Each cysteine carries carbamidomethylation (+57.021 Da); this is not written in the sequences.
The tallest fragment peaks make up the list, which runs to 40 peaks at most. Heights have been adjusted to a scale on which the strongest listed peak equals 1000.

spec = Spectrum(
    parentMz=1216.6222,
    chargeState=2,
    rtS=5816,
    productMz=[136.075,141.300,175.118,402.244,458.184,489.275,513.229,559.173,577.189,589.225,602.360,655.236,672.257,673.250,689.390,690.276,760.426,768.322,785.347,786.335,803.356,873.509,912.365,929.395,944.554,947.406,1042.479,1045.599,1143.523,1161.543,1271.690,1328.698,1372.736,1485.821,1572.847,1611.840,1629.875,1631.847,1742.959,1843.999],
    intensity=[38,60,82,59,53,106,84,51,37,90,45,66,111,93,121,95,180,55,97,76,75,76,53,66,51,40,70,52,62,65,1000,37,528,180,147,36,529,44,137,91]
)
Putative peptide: LDDNMTLGSLTPETAIASLSGAVR (near certain)
PTMs: none; Molecular formula: C102H174N28O38S; Calculated mass: 2431.2265 Da; Error: +1.4 ppm; Share of listed intensity explained: 89%; Backbone bonds with an ion: 17 of 23; Measured neutral mass: 2431.230 Da; Order taken from the database: L1-N4, P12-E13, G21-V23
Fragment assignments:
y1+	175.118
y4+	402.244
y5+	489.275
y6+	602.360
y7+	689.390
y8+	760.426
y9+	873.509
y10+	944.554
y11+	1045.599
y13+	1271.690
y14+	1372.736
y15+	1485.821
y16+	1572.847
y17+	1629.875
y18+	1742.959
y19+	1843.999
b4+	458.184
b5+	589.225
b6+	690.276
b7+	803.356
b9+	947.406
b11+	1161.543
b6-H2O+	672.257
b6-NH3+	673.250
b7-H2O+	785.347
b7-NH3+	786.335
b9-H2O+	929.395
b10-H2O+	1042.479
b11-H2O+	1143.523

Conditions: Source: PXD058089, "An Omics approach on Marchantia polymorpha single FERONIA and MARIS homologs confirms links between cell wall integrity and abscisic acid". Species of origin: Marchantia polymorpha. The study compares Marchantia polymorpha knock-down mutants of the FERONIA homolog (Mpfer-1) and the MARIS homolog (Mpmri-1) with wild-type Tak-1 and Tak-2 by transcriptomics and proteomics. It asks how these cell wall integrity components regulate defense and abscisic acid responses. Cleavage enzyme: trypsin. Data were collected with HCD fragmentation on Q Exactive Plus.